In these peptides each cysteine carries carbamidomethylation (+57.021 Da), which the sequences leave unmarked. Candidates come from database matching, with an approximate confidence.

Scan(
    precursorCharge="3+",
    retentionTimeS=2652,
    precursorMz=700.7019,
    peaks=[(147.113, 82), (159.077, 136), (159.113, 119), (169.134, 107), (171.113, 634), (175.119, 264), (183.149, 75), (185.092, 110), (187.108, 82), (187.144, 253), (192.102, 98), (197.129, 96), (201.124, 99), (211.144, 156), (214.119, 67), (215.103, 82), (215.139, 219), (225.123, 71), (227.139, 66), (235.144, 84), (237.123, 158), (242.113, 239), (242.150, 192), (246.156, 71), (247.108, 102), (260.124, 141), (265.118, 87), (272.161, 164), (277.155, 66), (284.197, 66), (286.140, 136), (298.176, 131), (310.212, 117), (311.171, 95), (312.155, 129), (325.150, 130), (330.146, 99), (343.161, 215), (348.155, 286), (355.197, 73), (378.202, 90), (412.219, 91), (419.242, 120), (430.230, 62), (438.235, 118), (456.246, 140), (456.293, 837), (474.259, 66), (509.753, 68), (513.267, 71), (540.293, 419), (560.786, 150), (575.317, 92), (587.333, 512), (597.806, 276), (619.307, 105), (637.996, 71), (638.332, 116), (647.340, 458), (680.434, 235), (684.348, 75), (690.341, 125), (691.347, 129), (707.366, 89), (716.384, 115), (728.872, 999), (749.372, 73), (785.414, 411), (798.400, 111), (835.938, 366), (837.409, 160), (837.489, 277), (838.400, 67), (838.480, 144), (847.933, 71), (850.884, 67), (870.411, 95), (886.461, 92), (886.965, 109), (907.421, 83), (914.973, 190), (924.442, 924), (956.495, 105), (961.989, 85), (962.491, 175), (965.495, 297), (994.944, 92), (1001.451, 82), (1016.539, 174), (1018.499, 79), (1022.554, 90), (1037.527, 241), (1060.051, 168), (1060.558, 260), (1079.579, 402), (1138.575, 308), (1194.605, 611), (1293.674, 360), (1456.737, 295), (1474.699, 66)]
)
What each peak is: 175.119 is y1, 246.156 is y2, 456.293 is y4, 587.333 is y5, 419.242 is y7^2+, 1022.554 is y9, 1079.579 is y10, 540.293 is y10^2+, 1194.605 is y11, 597.806 is y11^2+, 1293.674 is y12, 647.340 is y12^2+, 1456.737 is y13, 728.872 is y13^2+, 785.414 is y14^2+, 835.938 is y15^2+, 886.461 is y16^2+, 914.973 is y17^2+, 965.495 is y18^2+, 171.113 is b2, 272.161 is b3, 430.230 is b5, 638.332 is y12-H2O^2+, 956.495 is y18-H2O^2+, 311.171 is b4-H2O, 412.219 is b5-H2O, 513.267 is b6-H2O, 159.077 is int(TG), 183.149 is int(PL-CO), 187.108 is int(VD-CO), 187.144 is int(TL-CO), 197.129 is int(TL-H2O), 201.124 is int(VT), 211.144 is int(PL), 215.103 is int(VD), 215.139 is int(TL), 242.113 is int(TGT-H2O), 260.124 is int(TGT), 277.155 is int(LY), 378.202 is int(TLY), 886.965 is y16^2+ 13C
Peptide call: AVTGTTLYVDGGQHLMPLAR - confident, 99%
Mods: none
Formula: C92H150N26O28S
Cleavages seen: 15 of 19
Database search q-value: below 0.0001
Protein: SDR family oxidoreductase (H16_A0258, Q0KF11)
Location: 258-277
Precursor neutral mass: 2099.084 Da

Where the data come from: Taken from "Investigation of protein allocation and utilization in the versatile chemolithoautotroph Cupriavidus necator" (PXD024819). The origin of the sample is Cupriavidus necator H16. Sample conditions: strain: H16 (DSM 428); genome: GCA_000009285.2; material: whole cells; setting: chemostat steady state; medium: minimal medium, ammonium limitation (fructose carbon source); dilution rate: 0.20 per hour. enzyme=trypsin. The peptide ions were fragmented by HCD; the mass spectrometer was Q Exactive HF.